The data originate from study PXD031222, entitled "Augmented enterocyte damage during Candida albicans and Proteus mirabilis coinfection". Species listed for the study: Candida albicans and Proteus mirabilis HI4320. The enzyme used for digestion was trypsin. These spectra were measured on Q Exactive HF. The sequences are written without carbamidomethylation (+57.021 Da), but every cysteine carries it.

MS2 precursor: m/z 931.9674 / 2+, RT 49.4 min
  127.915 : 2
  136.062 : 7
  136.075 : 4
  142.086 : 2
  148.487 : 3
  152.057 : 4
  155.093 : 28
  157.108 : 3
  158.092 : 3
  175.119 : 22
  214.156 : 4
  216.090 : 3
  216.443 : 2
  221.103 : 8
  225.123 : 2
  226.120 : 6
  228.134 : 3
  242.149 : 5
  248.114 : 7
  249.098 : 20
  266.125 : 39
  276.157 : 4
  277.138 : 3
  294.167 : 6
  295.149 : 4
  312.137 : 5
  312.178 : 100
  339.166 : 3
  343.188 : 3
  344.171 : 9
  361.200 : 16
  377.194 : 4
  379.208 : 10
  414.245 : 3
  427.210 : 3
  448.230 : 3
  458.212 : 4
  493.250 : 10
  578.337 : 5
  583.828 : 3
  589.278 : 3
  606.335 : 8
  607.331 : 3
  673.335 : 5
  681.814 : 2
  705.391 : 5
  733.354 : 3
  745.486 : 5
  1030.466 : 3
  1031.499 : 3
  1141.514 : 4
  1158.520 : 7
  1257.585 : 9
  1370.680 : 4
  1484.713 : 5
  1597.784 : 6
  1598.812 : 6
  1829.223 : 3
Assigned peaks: 157.108 = y1-H2O, 158.092 = y1-NH3, 175.119 = y1, 214.156 = int QL-CO, 228.134 = int LN, 242.149 = int QL, 248.114 = b2-H2O, 249.098 = b2-NH3, 266.125 = b2, 294.167 = y2-H2O, 295.149 = y2-NH3, 312.178 = y2, 361.200 = b3-H2O, 379.208 = b3, 427.210 = y3, 493.250 = b4, 578.337 = a5, 606.335 = b5, 673.335 = y5, 705.391 = b6, 1030.466 = y8, 1141.514 = y9-NH3, 1158.520 = y9, 1257.585 = y10, 1370.680 = y11, 1484.713 = y12, 1597.784 = y13
Candidate: HQLNIVQNNEFVDHR
Certainty: 0.99
Modified residues: none; Theoretical neutral mass: 1861.9183 Da; Precursor error: +1.0 ppm; Matched intensity: 69%; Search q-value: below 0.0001; Taxon: Proteus mirabilis; Measured neutral mass: 1861.920 Da; Order not shown by the fragments: H1-Q2, N8-E10, F11-V12